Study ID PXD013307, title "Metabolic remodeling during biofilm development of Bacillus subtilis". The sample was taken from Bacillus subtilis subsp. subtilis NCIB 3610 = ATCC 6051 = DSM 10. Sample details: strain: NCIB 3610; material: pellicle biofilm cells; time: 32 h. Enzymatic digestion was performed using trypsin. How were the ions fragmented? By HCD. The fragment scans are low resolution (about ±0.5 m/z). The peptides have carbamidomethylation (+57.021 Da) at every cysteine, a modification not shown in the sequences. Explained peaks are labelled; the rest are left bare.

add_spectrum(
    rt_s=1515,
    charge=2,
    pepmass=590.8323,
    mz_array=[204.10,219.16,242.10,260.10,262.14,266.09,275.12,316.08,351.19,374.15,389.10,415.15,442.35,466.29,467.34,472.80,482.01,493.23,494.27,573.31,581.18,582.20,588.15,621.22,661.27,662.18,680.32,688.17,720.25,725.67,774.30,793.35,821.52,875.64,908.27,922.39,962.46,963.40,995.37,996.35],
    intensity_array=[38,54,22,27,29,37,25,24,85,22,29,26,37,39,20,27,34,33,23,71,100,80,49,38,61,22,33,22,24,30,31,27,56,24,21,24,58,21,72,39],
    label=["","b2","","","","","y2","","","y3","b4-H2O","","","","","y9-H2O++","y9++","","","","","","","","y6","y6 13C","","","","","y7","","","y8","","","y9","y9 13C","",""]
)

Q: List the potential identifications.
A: FASTIASEVKK, confident, 99%

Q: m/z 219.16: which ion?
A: mz=219.16; ion=b2; description=the first 2 residues (FA), charge 1+

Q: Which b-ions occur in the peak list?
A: b2.

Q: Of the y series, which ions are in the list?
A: y2, y3, y6, y7, y8 and y9.